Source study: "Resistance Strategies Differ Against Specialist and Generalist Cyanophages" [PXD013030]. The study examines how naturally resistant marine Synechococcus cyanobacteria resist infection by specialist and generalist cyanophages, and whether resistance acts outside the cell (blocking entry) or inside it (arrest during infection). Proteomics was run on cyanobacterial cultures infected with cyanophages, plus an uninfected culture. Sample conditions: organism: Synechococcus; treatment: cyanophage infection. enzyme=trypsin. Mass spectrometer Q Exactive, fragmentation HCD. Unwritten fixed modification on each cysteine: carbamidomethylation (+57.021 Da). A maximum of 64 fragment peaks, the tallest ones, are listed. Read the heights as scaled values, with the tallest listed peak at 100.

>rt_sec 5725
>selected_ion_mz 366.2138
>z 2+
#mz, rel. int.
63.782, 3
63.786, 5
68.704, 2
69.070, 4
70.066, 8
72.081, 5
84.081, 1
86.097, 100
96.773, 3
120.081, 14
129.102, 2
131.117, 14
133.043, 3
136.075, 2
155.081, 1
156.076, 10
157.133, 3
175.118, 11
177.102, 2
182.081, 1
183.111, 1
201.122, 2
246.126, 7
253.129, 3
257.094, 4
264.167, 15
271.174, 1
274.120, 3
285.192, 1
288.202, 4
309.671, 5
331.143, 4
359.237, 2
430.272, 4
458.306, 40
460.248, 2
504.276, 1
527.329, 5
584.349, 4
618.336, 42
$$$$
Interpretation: FGPAAIR
Conf.: 99%
Formula: C34H54N10O8 | Matched intensity: 49% | Bonds covered: 6 of 6 | Precursor neutral mass: 730.413 Da | Order taken from the database: none
Marked peaks:
  70.066 P immonium
  86.097 L/I immonium
  120.081 F immonium
  155.081 int GP
  175.118 y1
  177.102 a2
  264.167 y5^2
  271.174 y2-NH3
  288.202 y2
  359.237 y3
  430.272 y4
  527.329 y5
  584.349 y6